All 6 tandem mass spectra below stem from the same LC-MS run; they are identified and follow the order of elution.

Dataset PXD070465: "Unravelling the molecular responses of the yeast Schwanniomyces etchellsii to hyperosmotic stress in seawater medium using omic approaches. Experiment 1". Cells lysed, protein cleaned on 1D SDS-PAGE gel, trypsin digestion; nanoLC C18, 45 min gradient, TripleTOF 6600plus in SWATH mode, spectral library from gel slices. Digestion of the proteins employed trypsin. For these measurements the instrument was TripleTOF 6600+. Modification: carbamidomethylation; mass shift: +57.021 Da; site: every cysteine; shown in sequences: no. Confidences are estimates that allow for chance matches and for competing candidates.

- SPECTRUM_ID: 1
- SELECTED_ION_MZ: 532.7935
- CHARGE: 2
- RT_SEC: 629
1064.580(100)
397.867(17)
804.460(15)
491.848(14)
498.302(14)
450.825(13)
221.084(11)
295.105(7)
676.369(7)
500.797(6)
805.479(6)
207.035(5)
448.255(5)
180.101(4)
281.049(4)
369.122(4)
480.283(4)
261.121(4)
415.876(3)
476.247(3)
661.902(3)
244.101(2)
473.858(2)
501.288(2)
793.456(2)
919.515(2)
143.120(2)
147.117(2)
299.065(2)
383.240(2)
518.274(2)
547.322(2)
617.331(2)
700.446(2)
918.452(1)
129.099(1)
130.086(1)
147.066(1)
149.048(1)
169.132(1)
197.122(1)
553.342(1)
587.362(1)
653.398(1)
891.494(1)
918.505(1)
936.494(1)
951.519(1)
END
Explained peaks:
130.086 → y1-NH3
448.255 → y4
476.247 → y8++
500.797 → p-CH4SO++
547.322 → y5
617.331 → b5
676.369 → y6
804.460 → y7
1064.580 → p
Top candidate: IM(ox)KEVPGFK
Match confidence: fairly confident, 90%

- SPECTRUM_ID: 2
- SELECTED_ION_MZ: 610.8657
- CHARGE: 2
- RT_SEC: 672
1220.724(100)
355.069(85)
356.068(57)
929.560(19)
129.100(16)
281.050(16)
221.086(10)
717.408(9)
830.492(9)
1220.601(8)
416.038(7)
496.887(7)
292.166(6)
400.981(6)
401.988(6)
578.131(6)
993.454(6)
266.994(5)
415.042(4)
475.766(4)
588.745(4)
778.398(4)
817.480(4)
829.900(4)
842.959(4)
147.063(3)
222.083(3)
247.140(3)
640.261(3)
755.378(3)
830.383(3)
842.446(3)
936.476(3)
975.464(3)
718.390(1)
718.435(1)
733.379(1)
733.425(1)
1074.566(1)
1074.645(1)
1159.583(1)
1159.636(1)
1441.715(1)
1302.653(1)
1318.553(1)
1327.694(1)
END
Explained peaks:
292.166 → b2
717.408 → y6
817.480 → b7
830.492 → y7
929.560 → y8
1220.724 → p
Top candidate: YKVIEALKEK
Match confidence: fairly confident, 90%

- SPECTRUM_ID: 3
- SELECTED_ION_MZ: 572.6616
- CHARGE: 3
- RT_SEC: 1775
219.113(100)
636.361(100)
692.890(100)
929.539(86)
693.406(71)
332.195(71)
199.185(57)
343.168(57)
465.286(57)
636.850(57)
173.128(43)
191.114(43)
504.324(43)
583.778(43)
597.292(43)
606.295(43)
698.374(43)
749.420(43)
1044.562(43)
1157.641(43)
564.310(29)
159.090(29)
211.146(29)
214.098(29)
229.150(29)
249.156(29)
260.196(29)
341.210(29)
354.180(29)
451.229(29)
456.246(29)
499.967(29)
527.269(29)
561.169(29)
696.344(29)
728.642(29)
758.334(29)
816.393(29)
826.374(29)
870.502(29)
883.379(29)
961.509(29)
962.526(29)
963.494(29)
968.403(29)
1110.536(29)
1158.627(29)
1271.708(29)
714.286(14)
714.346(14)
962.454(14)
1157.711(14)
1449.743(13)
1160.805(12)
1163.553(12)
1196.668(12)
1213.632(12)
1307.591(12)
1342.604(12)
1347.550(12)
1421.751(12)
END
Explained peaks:
191.114 → a2
219.113 → b2
332.195 → b3
456.246 → internal LNID
636.361 → y11++
692.890 → y12++
749.420 → y13++
929.539 → y8
1044.562 → y9
1157.641 → y10
1271.708 → y11
Top candidate: FAILNIDPDSITIKR
Match confidence: fairly confident, 90%

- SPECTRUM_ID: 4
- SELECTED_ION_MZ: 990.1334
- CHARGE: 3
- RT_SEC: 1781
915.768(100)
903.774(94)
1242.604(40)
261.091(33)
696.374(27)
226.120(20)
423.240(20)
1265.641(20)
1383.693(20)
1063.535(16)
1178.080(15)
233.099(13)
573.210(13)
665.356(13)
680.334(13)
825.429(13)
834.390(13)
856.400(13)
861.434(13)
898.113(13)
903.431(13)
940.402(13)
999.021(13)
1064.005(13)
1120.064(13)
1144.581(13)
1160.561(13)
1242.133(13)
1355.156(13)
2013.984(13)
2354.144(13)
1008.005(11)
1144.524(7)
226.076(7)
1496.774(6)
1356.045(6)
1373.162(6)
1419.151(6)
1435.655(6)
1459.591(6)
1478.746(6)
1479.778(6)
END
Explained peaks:
233.099 → a2
261.091 → b2
423.240 → y3
665.356 → y5
861.434 → y14++
1063.535 → y17++
1120.064 → y18++
1265.641 → y10
1419.151 → y23++
1478.746 → y12
2354.144 → y19
Top candidate: MEPQEDIIQYNENVKDEDLEIFTR
Match confidence: fairly confident, 90%

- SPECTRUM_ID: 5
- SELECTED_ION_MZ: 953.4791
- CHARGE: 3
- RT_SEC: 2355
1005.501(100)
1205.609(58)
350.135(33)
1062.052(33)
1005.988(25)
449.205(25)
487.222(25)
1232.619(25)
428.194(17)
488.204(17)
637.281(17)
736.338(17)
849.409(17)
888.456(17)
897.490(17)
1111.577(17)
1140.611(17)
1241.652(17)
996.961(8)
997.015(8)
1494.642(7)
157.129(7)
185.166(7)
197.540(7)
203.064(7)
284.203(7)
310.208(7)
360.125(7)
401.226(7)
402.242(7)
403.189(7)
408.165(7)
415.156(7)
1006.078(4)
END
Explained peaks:
203.064 → b2
350.135 → b3
449.205 → b4
488.204 → b5-H2O
736.338 → b7
849.409 → b8
897.490 → y8
1005.501 → y18++
1062.052 → y19++
1111.577 → y20++
1205.609 → y22++
Top candidate: SDFVGMVLPNDTLQTTLEHIGMINGR
Match confidence: fairly confident, 90%

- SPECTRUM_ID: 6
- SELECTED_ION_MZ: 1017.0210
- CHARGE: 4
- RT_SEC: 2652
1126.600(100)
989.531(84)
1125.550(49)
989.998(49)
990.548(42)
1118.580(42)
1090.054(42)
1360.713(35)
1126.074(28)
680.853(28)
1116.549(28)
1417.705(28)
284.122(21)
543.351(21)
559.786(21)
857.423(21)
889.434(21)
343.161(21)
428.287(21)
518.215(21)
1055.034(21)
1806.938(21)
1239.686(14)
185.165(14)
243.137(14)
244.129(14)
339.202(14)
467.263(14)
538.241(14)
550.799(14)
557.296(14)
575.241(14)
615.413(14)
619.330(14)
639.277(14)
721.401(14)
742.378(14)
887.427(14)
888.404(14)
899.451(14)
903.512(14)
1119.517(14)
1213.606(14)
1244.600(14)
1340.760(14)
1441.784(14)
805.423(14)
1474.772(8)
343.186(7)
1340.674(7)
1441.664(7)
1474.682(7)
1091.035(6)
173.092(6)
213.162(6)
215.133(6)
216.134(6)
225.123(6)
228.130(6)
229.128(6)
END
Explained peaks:
173.092 → internal TA
185.165 → a2
213.162 → b2
229.128 → y2-NH3
244.129 → internal SGV
339.202 → b4-H2O
343.161 → internal LDN
543.351 → y5
721.401 → y13++
989.531 → y9
989.998 → y18++
1090.054 → y20++
1116.549 → y21-H2O++
1118.580 → b11
1125.550 → y21++
1126.600 → y10
1239.686 → y11
1360.713 → b13
1417.705 → y26++
1441.784 → y13
1806.938 → y16
Top candidate: VISGVYQGVNTIELDNLAAETAAYMTTIHPDYAILAAR
Match confidence: fairly confident, 90%